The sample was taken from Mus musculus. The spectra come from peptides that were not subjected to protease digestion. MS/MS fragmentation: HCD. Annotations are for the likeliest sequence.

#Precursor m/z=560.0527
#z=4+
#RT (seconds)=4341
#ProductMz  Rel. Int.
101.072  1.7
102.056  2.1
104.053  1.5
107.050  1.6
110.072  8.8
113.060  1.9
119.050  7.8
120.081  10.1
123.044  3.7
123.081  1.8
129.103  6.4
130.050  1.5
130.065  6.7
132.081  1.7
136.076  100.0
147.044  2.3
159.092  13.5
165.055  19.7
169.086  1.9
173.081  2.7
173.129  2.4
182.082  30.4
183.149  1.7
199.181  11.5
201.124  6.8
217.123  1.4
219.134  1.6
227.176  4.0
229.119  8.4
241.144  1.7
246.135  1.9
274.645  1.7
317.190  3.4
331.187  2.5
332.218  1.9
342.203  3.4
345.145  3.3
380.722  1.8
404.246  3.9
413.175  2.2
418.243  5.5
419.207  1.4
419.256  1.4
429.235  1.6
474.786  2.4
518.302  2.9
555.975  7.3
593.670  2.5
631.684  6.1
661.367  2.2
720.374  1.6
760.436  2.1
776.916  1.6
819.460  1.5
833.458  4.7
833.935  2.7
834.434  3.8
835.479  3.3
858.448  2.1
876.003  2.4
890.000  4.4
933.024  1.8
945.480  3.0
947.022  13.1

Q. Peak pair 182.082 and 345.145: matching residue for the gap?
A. They sit 163.063 apart, and that matches tyrosine (Y) (residue mass 163.063).

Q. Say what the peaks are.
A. 182.082 -> y1 +Y, 345.145 -> y2 +Y, 227.176 -> b2 +LL, 429.235 -> b4 +SD, 835.479 -> b7 +RLH, 418.243 -> b7(2+), 474.786 -> b8(2+) +I, 518.302 -> b9(2+) +S, 833.458 -> b14(2+), 555.975 -> b14(3+), 890.000 -> b15(2+) +I, 593.670 -> b15(3+), 947.022 -> b16(2+) +N, 631.684 -> b16(3+), 199.181 -> a2, 173.129 -> internal LS-CO, 201.124 -> internal LS, 110.072 -> immonium H, 136.076 -> immonium Y

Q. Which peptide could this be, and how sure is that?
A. LLSDRLHISPDRVYINYY 0.99

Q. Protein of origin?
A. Macrophage migration inhibitory factor (Mif, P34884), residues 83 to 100.